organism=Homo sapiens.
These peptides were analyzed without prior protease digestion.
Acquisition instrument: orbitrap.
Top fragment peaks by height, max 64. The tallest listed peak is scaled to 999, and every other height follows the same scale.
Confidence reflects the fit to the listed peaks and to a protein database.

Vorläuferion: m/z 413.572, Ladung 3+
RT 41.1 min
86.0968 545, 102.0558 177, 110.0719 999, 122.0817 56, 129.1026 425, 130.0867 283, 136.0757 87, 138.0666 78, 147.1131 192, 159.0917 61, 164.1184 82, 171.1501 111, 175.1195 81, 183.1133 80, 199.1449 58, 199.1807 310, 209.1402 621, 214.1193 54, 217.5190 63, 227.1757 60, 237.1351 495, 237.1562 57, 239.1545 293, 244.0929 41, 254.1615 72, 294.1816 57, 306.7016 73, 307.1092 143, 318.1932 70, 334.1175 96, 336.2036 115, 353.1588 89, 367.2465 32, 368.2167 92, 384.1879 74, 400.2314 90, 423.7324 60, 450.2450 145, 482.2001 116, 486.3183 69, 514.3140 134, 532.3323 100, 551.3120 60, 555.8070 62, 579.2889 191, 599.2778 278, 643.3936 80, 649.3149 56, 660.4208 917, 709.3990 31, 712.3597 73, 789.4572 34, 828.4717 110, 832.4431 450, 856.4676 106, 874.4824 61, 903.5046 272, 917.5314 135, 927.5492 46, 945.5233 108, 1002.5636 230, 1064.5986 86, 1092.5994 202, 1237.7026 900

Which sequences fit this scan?
HVVNEPRIFK, probability 0.99

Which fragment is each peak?
* 86.0968 = imm(L/I)
* 102.0558 = imm(E)
* 110.0719 = imm(H)
* 129.1026 = y1-H2O
* 130.0867 = y1-NH3
* 147.1131 = y1
* 171.1501 = int(VV-CO)
* 199.1449 = int(VV)
* 209.1402 = a2
* 214.1193 = int(VN)
* 237.1351 = b2
* 244.0929 = int(NE)
* 254.1615 = int(PR)
* 294.1816 = y2
* 318.1932 = b3-H2O
* 336.2036 = b3
* 367.2465 = int(PRI)
* 450.2450 = b4
* 514.3140 = int(PRIF)
* 579.2889 = b5
* 643.3936 = y5-NH3
* 660.4208 = y5
* 789.4572 = y6
* 832.4431 = b7
* 903.5046 = y7
* 917.5314 = a8
* 945.5233 = b8
* 1064.5986 = a9
* 1092.5994 = b9

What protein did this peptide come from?
Alpha-tocopherol transfer protein-like (TTPAL, Q9BTX7), residues 224 to 233.

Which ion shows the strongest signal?
That peak, m/z 110.0719, is imm(H): the immonium ion of histidine.